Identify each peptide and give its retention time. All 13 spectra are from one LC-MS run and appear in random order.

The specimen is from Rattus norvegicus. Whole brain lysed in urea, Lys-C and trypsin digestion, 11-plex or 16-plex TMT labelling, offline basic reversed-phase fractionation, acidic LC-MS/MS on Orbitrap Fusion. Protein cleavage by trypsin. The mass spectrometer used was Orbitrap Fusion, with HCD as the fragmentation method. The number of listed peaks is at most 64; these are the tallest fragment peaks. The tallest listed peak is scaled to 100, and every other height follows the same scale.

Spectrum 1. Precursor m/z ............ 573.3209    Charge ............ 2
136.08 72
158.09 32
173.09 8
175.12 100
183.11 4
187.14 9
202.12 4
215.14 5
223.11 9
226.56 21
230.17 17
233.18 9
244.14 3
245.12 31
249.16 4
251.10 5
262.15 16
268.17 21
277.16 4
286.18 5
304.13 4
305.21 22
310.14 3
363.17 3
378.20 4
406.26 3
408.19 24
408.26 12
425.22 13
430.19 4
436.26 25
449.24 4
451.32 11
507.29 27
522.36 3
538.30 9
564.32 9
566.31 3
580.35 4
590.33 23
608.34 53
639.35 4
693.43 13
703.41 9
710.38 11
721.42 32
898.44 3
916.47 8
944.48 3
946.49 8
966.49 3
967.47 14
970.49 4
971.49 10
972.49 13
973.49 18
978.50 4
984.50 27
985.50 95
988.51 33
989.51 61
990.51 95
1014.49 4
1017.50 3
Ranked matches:
1) [TMTpro]-MATLYSR (0.99)
Labelled peaks: y1+ at 175.12, y2+ at 262.15, y3+ at 425.22, y4+ at 538.30, y5+ at 639.35, y6+ at 710.38, b1+ at 436.26, b2+ at 507.29, b3+ at 608.34, b4+ at 721.42, y1-NH3+ at 158.09, y2-H2O+ at 244.14, y2-NH3+ at 245.12, y3-NH3+ at 408.19, b3-H2O+ at 590.33, b4-H2O+ at 703.41, a1+ at 408.26, a3+ at 580.35, a4+ at 693.43, prec-H2O++ at 564.32, internal AT at 173.09, internal TL-CO at 187.14, internal TL at 215.14, internal YS-CO at 223.11, internal LY-CO at 249.16, internal YS at 251.10, internal ATL-H2O at 268.17, internal LY at 277.16, internal ATL at 286.18, internal TLY at 378.20, internal ATLY at 449.24, immonium Y at 136.08, tag ion at 305.21
RT: 72.1 min

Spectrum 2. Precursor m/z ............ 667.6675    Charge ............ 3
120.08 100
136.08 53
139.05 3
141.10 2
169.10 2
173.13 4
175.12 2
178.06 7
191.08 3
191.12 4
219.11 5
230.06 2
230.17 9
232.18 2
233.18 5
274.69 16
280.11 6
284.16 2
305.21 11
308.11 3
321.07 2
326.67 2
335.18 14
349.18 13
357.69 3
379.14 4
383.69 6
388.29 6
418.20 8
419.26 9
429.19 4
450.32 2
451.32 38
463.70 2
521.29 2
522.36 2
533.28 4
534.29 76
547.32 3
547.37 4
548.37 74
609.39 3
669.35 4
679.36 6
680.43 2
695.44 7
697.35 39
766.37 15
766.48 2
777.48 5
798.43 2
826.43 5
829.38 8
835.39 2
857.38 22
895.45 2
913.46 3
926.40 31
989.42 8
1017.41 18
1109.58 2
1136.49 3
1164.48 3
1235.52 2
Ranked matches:
1) [TMTpro]-NDYC[Carbamidomethyl]C[Carbamidomethyl]FAAFPK[TMTpro] (0.99)
Labelled peaks: y1+ at 451.32, y2+ at 548.37, y2++ at 274.69, y3+ at 695.44, y4+ at 766.48, b1+ at 419.26, b2+ at 534.29, b3+ at 697.35, b4+ at 857.38, b5+ at 1017.41, b6+ at 1164.48, b7+ at 1235.52, a3+ at 669.35, a4+ at 829.38, a5+ at 989.42, a6+ at 1136.49, internal FA-CO at 191.12, internal FA at 219.11, internal C[Carbamidomethyl]F-CO at 280.11, internal C[Carbamidomethyl]F at 308.11, internal C[Carbamidomethyl]C[Carbamidomethyl] at 321.07, internal C[Carbamidomethyl]FA at 379.14, immonium F at 120.08, immonium Y at 136.08, tag ion at 305.21
RT: 101.4 min

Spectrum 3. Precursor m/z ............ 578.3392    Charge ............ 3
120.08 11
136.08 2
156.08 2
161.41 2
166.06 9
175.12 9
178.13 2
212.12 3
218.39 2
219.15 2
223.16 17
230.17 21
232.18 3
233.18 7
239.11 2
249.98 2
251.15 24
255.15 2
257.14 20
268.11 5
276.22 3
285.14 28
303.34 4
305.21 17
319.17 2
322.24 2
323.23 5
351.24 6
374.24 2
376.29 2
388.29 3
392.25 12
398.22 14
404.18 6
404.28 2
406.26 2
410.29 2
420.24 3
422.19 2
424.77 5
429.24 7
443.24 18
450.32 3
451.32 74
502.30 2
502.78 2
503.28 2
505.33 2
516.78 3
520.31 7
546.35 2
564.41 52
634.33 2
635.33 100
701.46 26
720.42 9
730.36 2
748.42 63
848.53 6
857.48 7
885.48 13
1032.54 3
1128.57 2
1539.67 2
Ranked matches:
1) [TMTpro]-SQDLHFHLK[TMTpro] (0.99)
Labelled peaks: y1+ at 451.32, y2+ at 564.41, y3+ at 701.46, y3++ at 351.24, y4+ at 848.53, y4++ at 424.77, b1+ at 392.25, b2+ at 520.31, b3+ at 635.33, b4+ at 748.42, b5+ at 885.48, b5++ at 443.24, b6+ at 1032.54, b6++ at 516.78, b2-H2O+ at 502.30, b2-NH3+ at 503.28, a4+ at 720.42, a5+ at 857.48, internal LH-CO at 223.16, internal LH at 251.15, internal HF-CO at 257.14, internal HF at 285.14, internal LHF at 398.22, internal HFH at 422.19, immonium F at 120.08, tag ion at 305.21
RT: 83.4 min

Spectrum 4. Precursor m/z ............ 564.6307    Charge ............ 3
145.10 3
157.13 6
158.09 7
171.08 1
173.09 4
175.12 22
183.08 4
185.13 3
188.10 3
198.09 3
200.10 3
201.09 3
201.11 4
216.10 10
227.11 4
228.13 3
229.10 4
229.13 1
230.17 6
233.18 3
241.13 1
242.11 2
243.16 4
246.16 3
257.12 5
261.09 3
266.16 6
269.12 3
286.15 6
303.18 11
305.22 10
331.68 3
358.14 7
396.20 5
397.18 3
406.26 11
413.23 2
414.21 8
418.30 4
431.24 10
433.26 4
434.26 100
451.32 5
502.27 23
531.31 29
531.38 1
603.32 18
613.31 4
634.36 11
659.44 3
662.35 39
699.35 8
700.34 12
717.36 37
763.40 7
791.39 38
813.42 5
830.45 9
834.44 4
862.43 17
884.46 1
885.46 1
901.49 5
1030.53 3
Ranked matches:
1) [TMTpro]-EPMEALNTAQGAR (0.99)
Labelled peaks: y1+ at 175.12, y2+ at 246.16, y3+ at 303.18, y4+ at 431.24, y5+ at 502.27, y6+ at 603.32, y7+ at 717.36, y8+ at 830.45, y9+ at 901.49, y10+ at 1030.53, b1+ at 434.26, b2+ at 531.31, b3+ at 662.35, b4+ at 791.39, b5+ at 862.43, y1-NH3+ at 158.09, y2-NH3+ at 229.13, y3-NH3+ at 286.15, y4-H2O+ at 413.23, y4-NH3+ at 414.21, y7-H2O+ at 699.35, y7-NH3+ at 700.34, y8-NH3+ at 813.42, y9-NH3+ at 884.46, a1+ at 406.26, a3+ at 634.36, a4+ at 763.40, a5+ at 834.44, internal TA-CO at 145.10, internal AL-CO at 157.13, internal TA at 173.09, internal EA-H2O at 183.08, internal AL at 185.13, internal NT-CO at 188.10, internal NT-H2O at 198.09, internal AQ at 200.10, internal EA at 201.09, internal PM-CO at 201.11, internal NT at 216.10, internal LN at 228.13, internal PM at 229.10, internal AQG at 257.12, internal ME at 261.09, internal PME at 358.14, tag ion at 305.22, y9-NH3+ iso1 at 885.46
RT: 80.0 min

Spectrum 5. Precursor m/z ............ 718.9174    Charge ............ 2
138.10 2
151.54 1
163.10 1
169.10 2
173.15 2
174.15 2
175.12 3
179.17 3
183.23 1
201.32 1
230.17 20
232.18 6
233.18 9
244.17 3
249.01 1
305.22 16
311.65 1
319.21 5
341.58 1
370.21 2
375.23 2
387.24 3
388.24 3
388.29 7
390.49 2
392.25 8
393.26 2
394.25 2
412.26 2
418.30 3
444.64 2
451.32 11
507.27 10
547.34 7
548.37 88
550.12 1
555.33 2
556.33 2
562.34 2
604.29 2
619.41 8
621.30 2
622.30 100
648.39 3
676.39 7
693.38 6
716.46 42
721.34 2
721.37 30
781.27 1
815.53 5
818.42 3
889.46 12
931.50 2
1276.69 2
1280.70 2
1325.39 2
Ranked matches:
1) [TMTpro]-SDDVPAPK[TMTpro] (0.99)
Labelled peaks: y1+ at 451.32, y2+ at 548.37, y3+ at 619.41, y4+ at 716.46, y5+ at 815.53, b1+ at 392.25, b2+ at 507.27, b3+ at 622.30, b4+ at 721.37, b5+ at 818.42, b6+ at 889.46, b3-H2O+ at 604.29, a4+ at 693.38, internal PA at 169.10, tag ion at 305.22
RT: 66.6 min

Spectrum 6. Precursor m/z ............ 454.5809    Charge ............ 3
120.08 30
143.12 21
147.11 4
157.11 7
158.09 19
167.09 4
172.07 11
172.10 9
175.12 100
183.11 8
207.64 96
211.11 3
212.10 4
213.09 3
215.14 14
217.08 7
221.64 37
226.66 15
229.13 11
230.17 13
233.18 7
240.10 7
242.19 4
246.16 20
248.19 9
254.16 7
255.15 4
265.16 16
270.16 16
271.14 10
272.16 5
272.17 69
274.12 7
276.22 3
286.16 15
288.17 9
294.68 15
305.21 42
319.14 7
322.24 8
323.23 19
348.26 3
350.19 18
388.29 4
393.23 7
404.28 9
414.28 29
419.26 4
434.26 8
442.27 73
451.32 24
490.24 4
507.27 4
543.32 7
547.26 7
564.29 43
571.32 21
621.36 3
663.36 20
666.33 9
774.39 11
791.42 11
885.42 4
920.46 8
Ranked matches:
1) [TMTpro]-HEQVGNFAR (0.99)
Labelled peaks: y1+ at 175.12, y2+ at 246.16, y3+ at 393.23, y4+ at 507.27, y5+ at 564.29, y6+ at 663.36, y7+ at 791.42, y8+ at 920.46, b1+ at 442.27, b1++ at 221.64, b2+ at 571.32, b2++ at 286.16, b3++ at 350.19, y1-H2O+ at 157.11, y1-NH3+ at 158.09, y2-NH3+ at 229.13, y4-NH3+ at 490.24, y5-NH3+ at 547.26, y7-NH3+ at 774.39, a1+ at 414.28, a2+ at 543.32, internal GN at 172.07, internal VGN at 271.14, internal GNF at 319.14, immonium F at 120.08, tag ion at 305.21
RT: 37.2 min

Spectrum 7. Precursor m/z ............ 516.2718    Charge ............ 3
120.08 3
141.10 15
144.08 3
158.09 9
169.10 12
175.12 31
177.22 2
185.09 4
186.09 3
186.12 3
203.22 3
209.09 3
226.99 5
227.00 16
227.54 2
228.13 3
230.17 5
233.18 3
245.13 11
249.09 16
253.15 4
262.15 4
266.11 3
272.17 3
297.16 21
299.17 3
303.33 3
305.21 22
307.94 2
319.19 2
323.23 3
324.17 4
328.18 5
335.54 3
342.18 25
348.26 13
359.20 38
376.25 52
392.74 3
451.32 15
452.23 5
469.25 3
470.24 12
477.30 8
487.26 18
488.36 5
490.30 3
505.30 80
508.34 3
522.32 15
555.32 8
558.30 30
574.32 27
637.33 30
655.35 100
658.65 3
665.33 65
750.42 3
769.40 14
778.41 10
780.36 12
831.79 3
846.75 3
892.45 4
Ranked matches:
1) [TMTpro]-AEC[Carbamidomethyl]LNPAQPSR (0.99)
Labelled peaks: y1+ at 175.12, y2+ at 262.15, y3+ at 359.20, y4+ at 487.26, y5+ at 558.30, y6+ at 655.35, y6++ at 328.18, y7+ at 769.40, b1+ at 376.25, b2+ at 505.30, b3+ at 665.33, b4+ at 778.41, b5+ at 892.45, y1-NH3+ at 158.09, y2-NH3+ at 245.13, y3-NH3+ at 342.18, y4-H2O+ at 469.25, y4-NH3+ at 470.24, a1+ at 348.26, a2+ at 477.30, a3+ at 637.33, a4+ at 750.42, internal PA-CO at 141.10, internal PA at 169.10, internal PS at 185.09, internal LN at 228.13, internal PAQ at 297.16, tag ion at 305.21
RT: 56.0 min

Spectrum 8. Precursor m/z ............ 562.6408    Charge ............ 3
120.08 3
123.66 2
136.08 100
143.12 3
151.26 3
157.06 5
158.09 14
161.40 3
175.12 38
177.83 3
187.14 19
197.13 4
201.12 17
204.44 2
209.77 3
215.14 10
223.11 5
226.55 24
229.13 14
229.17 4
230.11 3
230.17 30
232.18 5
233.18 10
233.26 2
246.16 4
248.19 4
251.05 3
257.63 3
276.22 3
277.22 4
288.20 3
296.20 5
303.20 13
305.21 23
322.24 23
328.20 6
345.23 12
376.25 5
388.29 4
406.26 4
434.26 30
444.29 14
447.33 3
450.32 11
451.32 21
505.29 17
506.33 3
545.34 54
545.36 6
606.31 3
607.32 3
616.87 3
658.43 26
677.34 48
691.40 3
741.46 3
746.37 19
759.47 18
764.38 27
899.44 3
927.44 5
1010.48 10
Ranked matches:
1) [TMTpro]-EAGDSYTLTVVAR (0.99)
Labelled peaks: y1+ at 175.12, y2+ at 246.16, y3+ at 345.23, y4+ at 444.29, y5+ at 545.34, y6+ at 658.43, y7+ at 759.47, b1+ at 434.26, b2+ at 505.29, b4+ at 677.34, b5+ at 764.38, b6+ at 927.44, y1-NH3+ at 158.09, y2-NH3+ at 229.13, y3-NH3+ at 328.20, y7-H2O+ at 741.46, b5-H2O+ at 746.37, b7-H2O+ at 1010.48, a1+ at 406.26, a6+ at 899.44, internal TL-CO at 187.14, internal TL-H2O at 197.13, internal TV at 201.12, internal TL at 215.14, immonium Y at 136.08, tag ion at 305.21
RT: 91.7 min

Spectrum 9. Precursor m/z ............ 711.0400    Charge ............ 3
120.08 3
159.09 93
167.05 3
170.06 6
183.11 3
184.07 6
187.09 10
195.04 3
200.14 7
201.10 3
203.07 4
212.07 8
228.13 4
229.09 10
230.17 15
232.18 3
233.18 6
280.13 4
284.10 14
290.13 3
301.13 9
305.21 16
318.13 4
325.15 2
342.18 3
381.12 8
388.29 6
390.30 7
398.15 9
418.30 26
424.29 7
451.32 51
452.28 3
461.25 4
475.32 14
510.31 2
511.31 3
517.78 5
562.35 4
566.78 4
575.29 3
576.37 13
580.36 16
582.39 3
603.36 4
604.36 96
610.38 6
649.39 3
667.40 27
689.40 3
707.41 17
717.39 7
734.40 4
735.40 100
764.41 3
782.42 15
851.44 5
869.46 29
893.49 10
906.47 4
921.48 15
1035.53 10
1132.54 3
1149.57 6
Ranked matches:
1) [TMTpro]-LGEMWNNLSDSEK[TMTpro] (0.99)
Labelled peaks: y1+ at 451.32, y2+ at 580.36, y3+ at 667.40, y4+ at 782.42, y5+ at 869.46, b1+ at 418.30, b2+ at 475.32, b3+ at 604.36, b4+ at 735.40, b5+ at 921.48, b6+ at 1035.53, b7+ at 1149.57, y2-H2O+ at 562.35, y3-H2O+ at 649.39, y4-H2O+ at 764.41, y5-H2O+ at 851.44, b4-H2O+ at 717.39, b7-NH3+ at 1132.54, a1+ at 390.30, a3+ at 576.37, a4+ at 707.41, a5+ at 893.49, internal NL-CO at 200.14, internal NN-CO at 201.10, internal SD at 203.07, internal NL at 228.13, internal NN at 229.09, internal MW-CO at 290.13, internal WN at 301.13, internal MW at 318.13, internal NNL at 342.18, immonium W at 159.09, tag ion at 305.21
RT: 104.6 min

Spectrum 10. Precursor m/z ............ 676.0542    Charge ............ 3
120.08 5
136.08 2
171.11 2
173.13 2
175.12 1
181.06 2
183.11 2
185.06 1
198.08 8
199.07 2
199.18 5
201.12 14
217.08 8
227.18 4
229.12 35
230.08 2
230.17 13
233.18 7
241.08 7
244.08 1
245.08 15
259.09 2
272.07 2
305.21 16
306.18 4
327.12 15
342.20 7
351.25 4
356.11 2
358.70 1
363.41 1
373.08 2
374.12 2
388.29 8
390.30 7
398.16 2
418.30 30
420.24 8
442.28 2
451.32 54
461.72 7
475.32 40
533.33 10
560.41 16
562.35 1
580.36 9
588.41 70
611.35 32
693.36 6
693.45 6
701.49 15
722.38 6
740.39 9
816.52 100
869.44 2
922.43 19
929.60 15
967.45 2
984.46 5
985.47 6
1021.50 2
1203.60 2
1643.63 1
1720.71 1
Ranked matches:
1) [TMTpro]-LGILDLLDEEC[Carbamidomethyl]K[TMTpro] (0.99)
Labelled peaks: y1+ at 451.32, y2+ at 611.35, y2++ at 306.18, y3+ at 740.39, y4+ at 869.44, y5+ at 984.46, b1+ at 418.30, b2+ at 475.32, b3+ at 588.41, b4+ at 701.49, b5+ at 816.52, b6+ at 929.60, y3-H2O+ at 722.38, a1+ at 390.30, a3+ at 560.41, internal GI at 171.11, internal IL-CO at 199.18, internal LD-CO at 201.12, internal DE-CO at 217.08, internal IL at 227.18, internal LD at 229.12, internal EE-H2O at 241.08, internal DE at 245.08, internal EE at 259.09, internal ILD at 342.20, internal DEE-H2O at 356.11, internal DEE at 374.12, tag ion at 305.21, y5+ iso1 at 985.47
Probably mixed in: [TMTpro]-DIC[Carbamidomethyl]NDVLSLLEK[TMTpro]/3 at m/z 676.39, with b2+ at 533.33, y2+ at 580.36, b3+ at 693.36, y3+ at 693.45, b5+ at 922.43, b6+ at 1021.50
RT: 114.3 min

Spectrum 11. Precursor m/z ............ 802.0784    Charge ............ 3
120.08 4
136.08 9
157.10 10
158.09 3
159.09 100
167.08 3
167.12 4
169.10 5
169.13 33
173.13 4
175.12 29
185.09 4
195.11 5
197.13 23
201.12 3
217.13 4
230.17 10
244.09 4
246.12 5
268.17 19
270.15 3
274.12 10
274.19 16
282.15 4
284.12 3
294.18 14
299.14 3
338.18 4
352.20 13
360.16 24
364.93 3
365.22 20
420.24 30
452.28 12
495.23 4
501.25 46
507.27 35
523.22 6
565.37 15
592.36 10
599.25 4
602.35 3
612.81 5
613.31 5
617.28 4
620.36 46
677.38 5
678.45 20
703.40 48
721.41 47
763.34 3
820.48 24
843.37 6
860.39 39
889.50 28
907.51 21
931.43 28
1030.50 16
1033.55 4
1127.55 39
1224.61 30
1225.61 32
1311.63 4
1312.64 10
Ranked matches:
1) [TMTpro]-DSLTVSWSPPVAPFDYYR (0.99)
Labelled peaks: y1+ at 175.12, y2+ at 338.18, y3+ at 501.25, y5+ at 763.34, y6+ at 860.39, y7+ at 931.43, y8+ at 1030.50, y9+ at 1127.55, y10+ at 1224.61, y10++ at 612.81, y11+ at 1311.63, b1+ at 420.24, b2+ at 507.27, b3+ at 620.36, b4+ at 721.41, b5+ at 820.48, b6+ at 907.51, y1-NH3+ at 158.09, y4-NH3+ at 599.25, y6-NH3+ at 843.37, b3-H2O+ at 602.35, b4-H2O+ at 703.40, b6-H2O+ at 889.50, a3+ at 592.36, internal SP-CO at 157.10, internal SP-H2O at 167.08, internal PP-CO at 167.12, internal AP at 169.10, internal PV-CO at 169.13, internal SL-CO at 173.13, internal SP at 185.09, internal PP at 195.11, internal PV at 197.13, internal SL at 201.12, internal SW-CO at 246.12, internal PVA at 268.17, internal SW at 274.12, internal SPP at 282.15, internal PPV at 294.18, internal PFD at 360.16, internal PPVA at 365.22, internal PFDY at 523.22, immonium F at 120.08, immonium Y at 136.08, immonium W at 159.09, y10++ iso1 at 613.31, y10+ iso1 at 1225.61
RT: 110.8 min

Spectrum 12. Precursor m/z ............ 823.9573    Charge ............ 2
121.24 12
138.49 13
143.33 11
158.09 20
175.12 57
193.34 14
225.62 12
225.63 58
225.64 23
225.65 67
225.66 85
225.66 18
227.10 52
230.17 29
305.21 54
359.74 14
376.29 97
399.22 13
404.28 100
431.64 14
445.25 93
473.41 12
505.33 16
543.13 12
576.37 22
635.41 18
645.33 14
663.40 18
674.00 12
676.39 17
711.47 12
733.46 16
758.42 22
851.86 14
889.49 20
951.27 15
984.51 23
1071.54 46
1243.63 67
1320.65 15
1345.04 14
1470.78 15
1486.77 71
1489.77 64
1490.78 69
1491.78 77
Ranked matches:
1) [TMTpro]-VTASPELAEAAAGR (0.99)
Labelled peaks: y1+ at 175.12, y5+ at 445.25, y7+ at 645.33, y8+ at 758.42, y10+ at 984.51, y11+ at 1071.54, y13+ at 1243.63, b1+ at 404.28, b2+ at 505.33, b3+ at 576.37, b4+ at 663.40, b6+ at 889.49, y1-NH3+ at 158.09, a1+ at 376.29, a4+ at 635.41, tag ion at 305.21
RT: 88.9 min

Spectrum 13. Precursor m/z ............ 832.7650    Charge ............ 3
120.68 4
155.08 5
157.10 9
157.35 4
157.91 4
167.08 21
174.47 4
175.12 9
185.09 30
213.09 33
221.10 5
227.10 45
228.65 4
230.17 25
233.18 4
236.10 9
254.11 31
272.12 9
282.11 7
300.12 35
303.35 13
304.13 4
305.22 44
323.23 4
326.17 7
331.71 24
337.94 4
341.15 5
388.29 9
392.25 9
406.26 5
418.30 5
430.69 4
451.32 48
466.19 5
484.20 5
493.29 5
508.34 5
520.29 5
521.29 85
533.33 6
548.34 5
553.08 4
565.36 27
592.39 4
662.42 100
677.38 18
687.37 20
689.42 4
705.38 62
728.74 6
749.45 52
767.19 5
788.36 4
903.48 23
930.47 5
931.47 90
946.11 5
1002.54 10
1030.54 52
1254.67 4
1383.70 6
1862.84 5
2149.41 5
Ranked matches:
1) [TMTpro]-SEPSPEVPDSPSSFSPNK[TMTpro] (0.99)
Labelled peaks: y1+ at 451.32, y2+ at 565.36, y3+ at 662.42, y3++ at 331.71, y4+ at 749.45, y9+ at 1254.67, b1+ at 392.25, b2+ at 521.29, b4+ at 705.38, b6+ at 931.47, b7+ at 1030.54, y2-NH3+ at 548.34, b4-H2O+ at 687.37, a2+ at 493.29, a4+ at 677.38, a6+ at 903.48, a7+ at 1002.54, internal PS-CO at 157.10, internal PS-H2O at 167.08, internal PS at 185.09, internal PD at 213.09, internal EP at 227.10, internal SPS-H2O at 254.11, internal SPS at 272.12, internal PDS-H2O at 282.11, internal PDS at 300.12, internal PEV at 326.17, internal PDSPS at 484.20, tag ion at 305.22
RT: 96.9 min